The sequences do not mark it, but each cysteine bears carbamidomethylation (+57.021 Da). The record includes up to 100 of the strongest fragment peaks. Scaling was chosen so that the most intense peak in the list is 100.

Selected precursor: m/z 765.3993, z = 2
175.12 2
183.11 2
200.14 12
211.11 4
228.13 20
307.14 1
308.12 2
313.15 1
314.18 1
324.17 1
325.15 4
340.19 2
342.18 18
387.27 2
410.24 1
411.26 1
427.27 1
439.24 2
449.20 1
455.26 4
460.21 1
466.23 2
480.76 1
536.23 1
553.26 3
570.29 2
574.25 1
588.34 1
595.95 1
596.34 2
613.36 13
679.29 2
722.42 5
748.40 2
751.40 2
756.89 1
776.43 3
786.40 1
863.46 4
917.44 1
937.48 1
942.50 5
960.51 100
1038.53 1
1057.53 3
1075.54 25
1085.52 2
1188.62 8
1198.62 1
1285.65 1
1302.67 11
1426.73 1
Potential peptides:
1. NLNIDPSYPELVR	99%
Modified residues: none
Elemental formula: C68H108N18O22
Matched intensity: 87%
Bonds covered: 9 of 12
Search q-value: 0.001
Neutral mass: 1528.784 Da
What each peak is: 175.12 is y1 | 200.14 is a2 | 211.11 is b2-NH3 | 228.13 is b2 | 314.18 is a3 | 325.15 is b3-NH3 | 340.19 is int. PEL | 342.18 is b3 | 387.27 is y3 | 455.26 is b4 | 480.76 is y8 2+ | 553.26 is b5-NH3 | 570.29 is b5 | 574.25 is int. PSYPE | 596.34 is y5-NH3 | 613.36 is y5 | 756.89 is precursor-NH3 2+ | 776.43 is y6 | 863.46 is y7 | 917.44 is b8 | 942.50 is y8-H2O | 960.51 is y8 | 1057.53 is y9-H2O | 1075.54 is y9 | 1188.62 is y10 | 1285.65 is y11-NH3 | 1302.67 is y11

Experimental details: Protease: trypsin. Instrument | TripleTOF 5600.